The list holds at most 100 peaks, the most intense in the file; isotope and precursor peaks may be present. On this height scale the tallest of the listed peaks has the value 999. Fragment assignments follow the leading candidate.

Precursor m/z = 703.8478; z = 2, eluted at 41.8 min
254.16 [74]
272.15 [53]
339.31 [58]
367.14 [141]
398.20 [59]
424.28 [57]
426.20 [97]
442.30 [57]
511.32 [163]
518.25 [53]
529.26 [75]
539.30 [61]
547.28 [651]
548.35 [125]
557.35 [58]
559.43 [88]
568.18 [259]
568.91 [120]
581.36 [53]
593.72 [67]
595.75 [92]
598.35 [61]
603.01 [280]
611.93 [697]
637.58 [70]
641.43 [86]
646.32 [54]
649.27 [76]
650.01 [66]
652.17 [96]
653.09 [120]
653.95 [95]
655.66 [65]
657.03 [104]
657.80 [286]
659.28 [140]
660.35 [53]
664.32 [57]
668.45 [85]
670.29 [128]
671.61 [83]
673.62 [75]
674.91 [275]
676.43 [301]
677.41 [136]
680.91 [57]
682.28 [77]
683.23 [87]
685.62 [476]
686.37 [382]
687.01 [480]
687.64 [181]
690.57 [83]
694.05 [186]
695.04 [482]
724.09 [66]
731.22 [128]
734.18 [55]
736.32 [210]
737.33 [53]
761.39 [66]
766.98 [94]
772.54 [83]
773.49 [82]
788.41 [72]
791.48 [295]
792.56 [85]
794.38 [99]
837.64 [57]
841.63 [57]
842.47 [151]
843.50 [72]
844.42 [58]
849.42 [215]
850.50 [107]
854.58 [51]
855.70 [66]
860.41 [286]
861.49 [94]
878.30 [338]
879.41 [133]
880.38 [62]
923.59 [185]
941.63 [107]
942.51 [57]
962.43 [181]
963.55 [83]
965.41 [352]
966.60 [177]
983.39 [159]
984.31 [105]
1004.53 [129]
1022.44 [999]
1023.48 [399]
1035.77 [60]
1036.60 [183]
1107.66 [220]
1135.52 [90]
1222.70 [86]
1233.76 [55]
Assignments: y4 = 547.28, y5 = 676.43, y6 = 791.48, y7 = 878.30, y8 = 965.41, y9 = 1022.44, y10 = 1135.52, y11 = 1222.70, y11^2+ = 611.93, y12^2+ = 668.45, b3 = 272.15, b5 = 442.30, b8 = 731.22, b9 = 860.41, b3-H2O = 254.16, b4-H2O = 367.14, b5-H2O = 424.28, b6-H2O = 511.32, b7-H2O = 598.35, b9-H2O = 842.47, y5-NH3 or y12-H2O^2+ = 659.28, precursor-H2O^2+ = 695.04, y4 isotope = 548.35, y5 isotope = 677.41, y6 isotope = 792.56, b9-H2O isotope = 843.50, b9 isotope = 861.49, y7 isotope = 879.41, y8 isotope = 966.60, y9 isotope = 1023.48
Sequence: ALSIGSSDEPQFR
Estimated confidence: near certain, 99%
Could also be: n/a
Mods: none
Elemental formula: C60H95N17O22
Calculated mass: 1405.6838 Da
Error: -1.9 ppm
Share of listed intensity explained: 45%
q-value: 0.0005
Neutral mass: 1405.681 Da

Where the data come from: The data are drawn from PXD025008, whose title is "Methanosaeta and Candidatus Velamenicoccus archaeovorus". Conditions of this sample: run type: fraction series; organism: Methanosaeta and Candidatus Velamenicoccus archaeovorus (enrichment culture); material: cells; medium: methanogenic medium with limonene as carbon source; fraction: gel slice 01. Protease used: trypsin. Tandem mass spectra were obtained on LTQ Orbitrap Velos by means of CID fragmentation. Fragment masses are of low resolution, good to about 0.5 m/z.